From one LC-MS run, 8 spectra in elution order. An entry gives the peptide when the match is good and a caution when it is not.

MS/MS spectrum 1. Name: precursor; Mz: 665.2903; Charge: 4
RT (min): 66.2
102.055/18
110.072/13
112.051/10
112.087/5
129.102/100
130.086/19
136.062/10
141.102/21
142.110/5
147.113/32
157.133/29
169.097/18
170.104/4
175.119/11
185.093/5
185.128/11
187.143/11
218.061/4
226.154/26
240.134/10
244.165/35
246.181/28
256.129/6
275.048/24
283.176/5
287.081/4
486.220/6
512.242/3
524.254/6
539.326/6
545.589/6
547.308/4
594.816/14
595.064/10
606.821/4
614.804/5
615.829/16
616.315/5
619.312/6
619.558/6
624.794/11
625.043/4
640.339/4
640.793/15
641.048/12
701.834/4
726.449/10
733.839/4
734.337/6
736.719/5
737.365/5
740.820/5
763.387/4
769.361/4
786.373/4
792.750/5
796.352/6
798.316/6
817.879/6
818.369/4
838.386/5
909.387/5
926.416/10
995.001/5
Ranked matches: {"C[Carbamidomethyl]GS[Phospho]PREEKPAGEEAEM[Oxidation]EKATEVK": "99%"}
Chemical formula: C104H173N30O45PS2
Share of listed intensity explained: 41%
Species: Homo sapiens
Measured neutral mass: 2657.132 Da
Order not fixed by the main ion series: C1-G2, S3-K8, G11-E12, E13-K18, A19-E21
What each peak is: {"102.055": "immonium E", "112.087": "immonium R-NH3", "129.102": "y1-H2O", "130.086": "y1-NH3", "147.113": "y1", "218.061": "b2", "246.181": "y2", "287.081": "b3-H3PO4", "512.242": "b9-H3PO4²⁺", "545.589": "y15³⁺", "547.308": "y5", "640.339": "int. PREEK", "640.793": "y11²⁺", "701.834": "y13-CH4SO²⁺", "733.839": "y13²⁺", "734.337": "y13²⁺+i", "740.820": "b14-H3PO4²⁺", "769.361": "y14²⁺", "798.316": "b7-H3PO4", "817.879": "y15²⁺", "926.416": "b8-H3PO4"}

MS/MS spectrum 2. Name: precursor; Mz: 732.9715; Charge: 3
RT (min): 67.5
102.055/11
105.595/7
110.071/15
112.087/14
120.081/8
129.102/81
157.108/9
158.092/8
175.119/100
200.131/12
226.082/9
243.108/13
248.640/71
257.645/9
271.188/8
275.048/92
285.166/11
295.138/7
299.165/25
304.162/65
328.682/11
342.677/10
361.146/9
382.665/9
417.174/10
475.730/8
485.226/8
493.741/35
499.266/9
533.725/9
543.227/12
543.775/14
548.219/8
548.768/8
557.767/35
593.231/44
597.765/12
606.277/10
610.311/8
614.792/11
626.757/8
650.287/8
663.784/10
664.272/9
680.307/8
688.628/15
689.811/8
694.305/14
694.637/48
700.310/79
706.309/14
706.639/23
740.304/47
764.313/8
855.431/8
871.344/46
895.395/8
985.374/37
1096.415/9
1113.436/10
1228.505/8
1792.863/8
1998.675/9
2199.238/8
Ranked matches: {"RRNS[Phospho]TSSTNQNMFC[Carbamidomethyl]EER": "75%", "RRNST[Phospho]SSTNQNMFC[Carbamidomethyl]EER": "20%"}
These differ only in where the modification sits.
Species: Homo sapiens
Measured neutral mass: 2195.893 Da
What each peak is for the leading candidate: {"102.055": "immonium E", "112.087": "immonium R-NH3", "120.081": "immonium F", "157.108": "b2²⁺", "158.092": "y1-NH3", "175.119": "y1", "243.108": "int. NQ", "248.640": "b4-H3PO4²⁺", "299.165": "b5-H3PO4²⁺", "304.162": "y2", "342.677": "b6-H3PO4²⁺", "382.665": "b6-H2O²⁺", "493.741": "b9-H3PO4²⁺", "533.725": "b9-H2O²⁺", "548.219": "y8-H2O²⁺", "557.767": "b10-H3PO4²⁺", "593.231": "y4", "597.765": "b10-H2O²⁺", "614.792": "b11-H3PO4²⁺", "663.784": "b11²⁺", "680.307": "b12-H3PO4²⁺", "700.310": "prec-H3PO4³⁺", "740.304": "y5", "764.313": "b6-H2O", "871.344": "y6", "985.374": "y7", "1096.415": "y8-NH3", "1113.436": "y8"}

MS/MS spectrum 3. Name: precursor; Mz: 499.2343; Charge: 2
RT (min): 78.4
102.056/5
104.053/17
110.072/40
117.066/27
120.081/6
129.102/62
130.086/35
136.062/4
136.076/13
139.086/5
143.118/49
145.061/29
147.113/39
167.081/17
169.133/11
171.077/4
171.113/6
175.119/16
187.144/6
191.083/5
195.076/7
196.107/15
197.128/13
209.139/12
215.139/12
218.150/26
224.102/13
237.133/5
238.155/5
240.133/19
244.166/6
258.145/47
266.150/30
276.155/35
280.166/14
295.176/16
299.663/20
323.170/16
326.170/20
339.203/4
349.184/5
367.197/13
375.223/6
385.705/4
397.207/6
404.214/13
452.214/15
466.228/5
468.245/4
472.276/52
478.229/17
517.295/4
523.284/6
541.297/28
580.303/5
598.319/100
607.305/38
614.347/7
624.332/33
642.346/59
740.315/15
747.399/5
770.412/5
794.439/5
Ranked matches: {"SGITS[Phospho]PVEK": "98%"}
Chemical formula: C39H69N10O18P
Share of listed intensity explained: 43%
Species: Homo sapiens
Measured neutral mass: 996.454 Da
Order not fixed by the main ion series: S1-G2, T4-S5
What each peak is: {"102.056": "immonium E", "117.066": "a2", "129.102": "y1-H2O", "130.086": "y1-NH3", "145.061": "b2", "147.113": "y1", "240.133": "b3-H2O", "258.145": "b3", "276.155": "y2", "326.170": "int. PVE", "375.223": "y3", "472.276": "y4", "541.297": "y5-H3PO4", "624.332": "b7-H3PO4", "642.346": "y6-H3PO4", "740.315": "y6"}

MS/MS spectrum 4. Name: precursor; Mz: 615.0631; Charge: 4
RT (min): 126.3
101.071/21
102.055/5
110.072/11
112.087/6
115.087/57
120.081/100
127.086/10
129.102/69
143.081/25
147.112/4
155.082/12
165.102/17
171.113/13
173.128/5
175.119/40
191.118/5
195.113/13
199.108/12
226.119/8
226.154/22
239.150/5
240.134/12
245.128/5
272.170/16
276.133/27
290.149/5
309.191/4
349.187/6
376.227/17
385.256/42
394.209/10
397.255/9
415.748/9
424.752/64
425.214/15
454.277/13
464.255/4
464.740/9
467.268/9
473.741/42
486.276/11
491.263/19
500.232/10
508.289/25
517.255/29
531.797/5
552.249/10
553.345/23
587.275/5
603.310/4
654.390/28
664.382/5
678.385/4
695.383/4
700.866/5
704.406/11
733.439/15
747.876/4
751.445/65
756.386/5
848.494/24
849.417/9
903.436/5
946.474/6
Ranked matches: {"AAFQKQNDTPKGPQPPTVS[Phospho]PIR": "99%"}
Chemical formula: C105H170N31O35P
Share of listed intensity explained: 70%
Species: Homo sapiens
Measured neutral mass: 2456.223 Da
Order not fixed by the main ion series: Q4-D8, T9-Q14, P16-V18, P20-I21
What each peak is: {"101.071": "immonium Q", "112.087": "immonium R-NH3", "115.087": "a2", "120.081": "immonium F", "127.086": "int. GP-CO", "143.081": "b2", "155.082": "int. GP", "171.113": "int. TP-CO", "175.119": "y1", "195.113": "int. PP", "199.108": "int. TP", "226.119": "int. PQ", "226.154": "int. PK", "276.133": "int. FQ", "290.149": "b3", "376.227": "y7-H3PO4²⁺", "385.256": "y3", "424.752": "y8-H3PO4²⁺", "425.214": "y7²⁺", "454.277": "y4-H3PO4", "464.740": "y8-H2O²⁺", "473.741": "y8²⁺", "508.289": "int. PKGPQ", "552.249": "y4", "553.345": "y5-H3PO4", "654.390": "y6-H3PO4", "678.385": "y13-H3PO4²⁺", "747.876": "b14-NH3²⁺", "751.445": "y7-H3PO4", "756.386": "b14²⁺", "848.494": "y8-H3PO4", "849.417": "y7", "903.436": "b8", "946.474": "y8"}

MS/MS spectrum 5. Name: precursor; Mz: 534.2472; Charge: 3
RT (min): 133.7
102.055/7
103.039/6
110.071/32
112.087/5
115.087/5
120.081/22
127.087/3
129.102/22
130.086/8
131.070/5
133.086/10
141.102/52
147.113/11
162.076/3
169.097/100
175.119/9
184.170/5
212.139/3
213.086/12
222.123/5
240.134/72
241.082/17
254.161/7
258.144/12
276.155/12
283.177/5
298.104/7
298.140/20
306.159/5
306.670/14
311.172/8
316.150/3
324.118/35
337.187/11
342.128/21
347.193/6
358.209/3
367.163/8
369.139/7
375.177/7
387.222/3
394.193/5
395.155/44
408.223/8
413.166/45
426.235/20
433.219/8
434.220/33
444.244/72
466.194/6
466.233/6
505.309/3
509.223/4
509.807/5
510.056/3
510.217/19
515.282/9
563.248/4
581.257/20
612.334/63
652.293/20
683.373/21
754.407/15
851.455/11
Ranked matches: {"[Acetyl]-S[Phospho]ETAPAAPAAPAPAEK": "55%", "[Acetyl]-SET[Phospho]APAAPAAPAPAEK": "45%"}
These differ only in where the modification sits.
Species: Homo sapiens
Measured neutral mass: 1599.720 Da
What each peak is for the leading candidate: {"102.055": "immonium E", "129.102": "y1-H2O", "130.086": "y1-NH3", "147.113": "y1", "240.134": "int. APA", "241.082": "b2-H3PO4", "258.144": "y5²⁺", "276.155": "y2", "298.140": "int. PAE", "306.670": "y6²⁺", "311.172": "int. APAA", "337.187": "int. PAAP", "342.128": "b3-H3PO4", "347.193": "y3", "408.223": "int. PAAPA", "413.166": "b4-H3PO4", "426.235": "y9²⁺", "444.244": "y4", "510.217": "b5-H3PO4", "515.282": "y5", "581.257": "b6-H3PO4", "612.334": "y6", "652.293": "b7-H3PO4", "683.373": "y7", "754.407": "y8", "851.455": "y9"}

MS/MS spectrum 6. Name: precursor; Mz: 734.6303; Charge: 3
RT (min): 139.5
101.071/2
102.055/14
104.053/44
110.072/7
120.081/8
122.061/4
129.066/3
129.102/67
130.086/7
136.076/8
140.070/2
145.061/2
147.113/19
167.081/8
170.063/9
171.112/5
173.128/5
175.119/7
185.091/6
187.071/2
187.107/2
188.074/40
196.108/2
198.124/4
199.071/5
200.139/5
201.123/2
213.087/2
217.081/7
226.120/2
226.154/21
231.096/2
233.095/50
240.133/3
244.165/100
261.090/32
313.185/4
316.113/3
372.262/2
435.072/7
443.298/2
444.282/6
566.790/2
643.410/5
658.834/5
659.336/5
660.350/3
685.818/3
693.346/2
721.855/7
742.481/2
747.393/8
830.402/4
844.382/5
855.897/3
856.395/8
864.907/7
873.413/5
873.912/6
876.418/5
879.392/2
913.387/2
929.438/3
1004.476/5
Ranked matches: {"MESS[Phospho]FGS[Phospho]PSKQESSESLPK": "60%", "MES[Phospho]SFGS[Phospho]PSKQESSESLPK": "40%"}
These differ only in where the modification sits.
Species: Homo sapiens
Measured neutral mass: 2200.869 Da
What each peak is for the leading candidate: {"101.071": "immonium Q", "102.055": "immonium E", "104.053": "immonium M", "120.081": "immonium F", "129.102": "y1-H2O", "130.086": "y1-NH3", "147.113": "y1", "167.081": "int. PS-H2O", "173.128": "int. SL-CO", "185.091": "int. PS", "199.071": "int. ES-H2O", "201.123": "int. SL", "217.081": "int. ES", "226.154": "y2-H2O", "233.095": "a2", "244.165": "y2", "261.090": "b2", "313.185": "int. PSK", "444.282": "y4", "566.790": "y10²⁺", "658.834": "y12²⁺", "659.336": "y12²⁺+i", "660.350": "y6", "693.346": "y13-H3PO4²⁺", "721.855": "y14-H3PO4²⁺", "747.393": "y7", "844.382": "y15²⁺", "876.418": "y8", "1004.476": "y9"}

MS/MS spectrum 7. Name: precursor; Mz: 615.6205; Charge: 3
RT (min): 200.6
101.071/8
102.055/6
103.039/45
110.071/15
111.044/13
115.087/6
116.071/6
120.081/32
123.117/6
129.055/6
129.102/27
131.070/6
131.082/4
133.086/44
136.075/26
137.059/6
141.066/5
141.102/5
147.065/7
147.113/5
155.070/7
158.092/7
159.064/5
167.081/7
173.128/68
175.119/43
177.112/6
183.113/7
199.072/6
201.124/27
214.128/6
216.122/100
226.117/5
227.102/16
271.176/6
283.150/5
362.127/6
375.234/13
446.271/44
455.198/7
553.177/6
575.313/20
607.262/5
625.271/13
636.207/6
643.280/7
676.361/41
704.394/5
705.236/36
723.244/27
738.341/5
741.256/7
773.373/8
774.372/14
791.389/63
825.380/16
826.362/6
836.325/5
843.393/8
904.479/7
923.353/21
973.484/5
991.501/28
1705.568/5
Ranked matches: {"RGS[Phospho]GDTSISIDTEASIR": "99%"}
Chemical formula: C70H122N23O33P
Share of listed intensity explained: 39%
Species: Homo sapiens
Measured neutral mass: 1843.840 Da
Order not fixed by the main ion series: R1-G2, S3-D5, T6-S7, S15-I16
What each peak is: {"102.055": "immonium E", "158.092": "y1-NH3", "175.119": "y1", "214.128": "b2", "271.176": "y2-NH3", "283.150": "b3-H3PO4", "362.127": "b7-H2O²⁺", "375.234": "y3", "446.271": "y4", "455.198": "b5-H3PO4", "553.177": "b5", "575.313": "y5", "636.207": "b6-H2O", "643.280": "b7-H3PO4", "676.361": "y6", "723.244": "b7-H2O", "741.256": "b7", "773.373": "y7-H2O", "791.389": "y7", "836.325": "b8-H2O", "843.393": "b9-H3PO4", "904.479": "y8", "923.353": "b9-H2O", "973.484": "y9-H2O", "991.501": "y9"}

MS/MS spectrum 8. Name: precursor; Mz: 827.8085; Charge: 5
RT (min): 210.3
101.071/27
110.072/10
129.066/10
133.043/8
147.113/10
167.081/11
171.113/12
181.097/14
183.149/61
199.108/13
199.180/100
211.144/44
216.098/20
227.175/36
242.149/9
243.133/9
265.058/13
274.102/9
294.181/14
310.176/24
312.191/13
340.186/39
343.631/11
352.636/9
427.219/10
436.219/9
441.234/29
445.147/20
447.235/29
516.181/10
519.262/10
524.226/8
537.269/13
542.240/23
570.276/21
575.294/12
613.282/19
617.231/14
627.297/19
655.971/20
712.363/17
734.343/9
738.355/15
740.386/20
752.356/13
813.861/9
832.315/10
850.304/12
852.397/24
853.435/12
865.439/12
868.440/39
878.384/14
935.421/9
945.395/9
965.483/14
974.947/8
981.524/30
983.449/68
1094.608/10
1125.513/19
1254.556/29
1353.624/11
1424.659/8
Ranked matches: {"IIPTLEEGLQLPS[Phospho]PTATSQLPLESDAVEC[Carbamidomethyl]LNYQHYK": "65%", "IIPTLEEGLQLPSPTATS[Phospho]QLPLESDAVEC[Carbamidomethyl]LNYQHYK": "10%", "IIPTLEEGLQLPSPT[Phospho]ATSQLPLESDAVEC[Carbamidomethyl]LNYQHYK": "5%", "IIPTLEEGLQLPSPTAT[Phospho]SQLPLESDAVEC[Carbamidomethyl]LNYQHYK": "5%"}
These differ only in where the modification sits.
Species: Homo sapiens
Measured neutral mass: 4134.006 Da
What each peak is for the leading candidate: {"101.071": "immonium Q", "110.072": "immonium H", "133.043": "immonium C(cam)", "147.113": "y1", "199.180": "a2", "227.175": "b2", "274.102": "int. SDA", "294.181": "int. IPT-H2O", "310.176": "y2", "312.191": "int. IPT", "340.186": "int. PLE", "427.219": "int. PLES", "441.234": "int. PTLE", "447.235": "y3", "570.276": "int. PTLEE", "575.294": "y4", "613.282": "int. PLESDA", "627.297": "int. PTLEEG", "655.971": "y16³⁺", "738.355": "y5", "813.861": "y13²⁺", "852.397": "y6", "878.384": "y14²⁺", "965.483": "y7", "974.947": "y16-NH3²⁺", "983.449": "y16²⁺", "1094.608": "b10", "1125.513": "y8", "1254.556": "y9", "1353.624": "y10", "1424.659": "y11"}

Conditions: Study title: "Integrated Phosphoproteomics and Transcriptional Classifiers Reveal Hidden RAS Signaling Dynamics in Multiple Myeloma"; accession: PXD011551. The sample was taken from Homo sapiens. Phosphoproteomics of human multiple myeloma cell lines to study RAS-related signaling. Here two lines, MM.1S and AMO-1, are profiled in three biological replicates each, label-free. The proteins had been digested by trypsin. The peptide ions were fragmented by HCD; the mass spectrometer was Q Exactive Plus.